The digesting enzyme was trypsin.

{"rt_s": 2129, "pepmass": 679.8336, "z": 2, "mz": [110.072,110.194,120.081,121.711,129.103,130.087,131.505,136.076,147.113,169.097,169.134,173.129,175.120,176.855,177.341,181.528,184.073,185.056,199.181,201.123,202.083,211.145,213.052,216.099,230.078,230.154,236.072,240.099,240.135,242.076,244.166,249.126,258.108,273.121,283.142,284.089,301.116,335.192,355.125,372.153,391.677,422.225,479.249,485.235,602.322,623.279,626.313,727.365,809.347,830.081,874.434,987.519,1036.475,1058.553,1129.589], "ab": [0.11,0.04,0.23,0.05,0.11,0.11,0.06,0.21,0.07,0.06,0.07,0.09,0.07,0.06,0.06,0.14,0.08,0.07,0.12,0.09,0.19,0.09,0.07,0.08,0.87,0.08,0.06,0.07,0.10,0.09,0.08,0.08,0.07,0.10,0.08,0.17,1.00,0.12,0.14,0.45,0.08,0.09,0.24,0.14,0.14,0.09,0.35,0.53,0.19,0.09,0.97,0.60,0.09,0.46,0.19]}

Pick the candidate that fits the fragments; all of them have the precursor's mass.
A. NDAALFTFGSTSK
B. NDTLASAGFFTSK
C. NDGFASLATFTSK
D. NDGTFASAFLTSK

A.

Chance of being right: 99%
Ion assignments: immonium F 120.081; y1-H2O 129.103; y1-NH3 130.087; y1 147.113; a2 202.083; b2-NH3 213.052; b2 230.078; internal FT 249.126; internal DAA 258.108; a3 273.121; b3-NH3 284.089; b3 301.116; y3 335.192; b4-NH3 355.125; b4 372.153; y4 422.225; y5 479.249; b5 485.235; y6 626.313; y7 727.365; y8 874.434; y9 987.519; y10 1058.553; y11 1129.589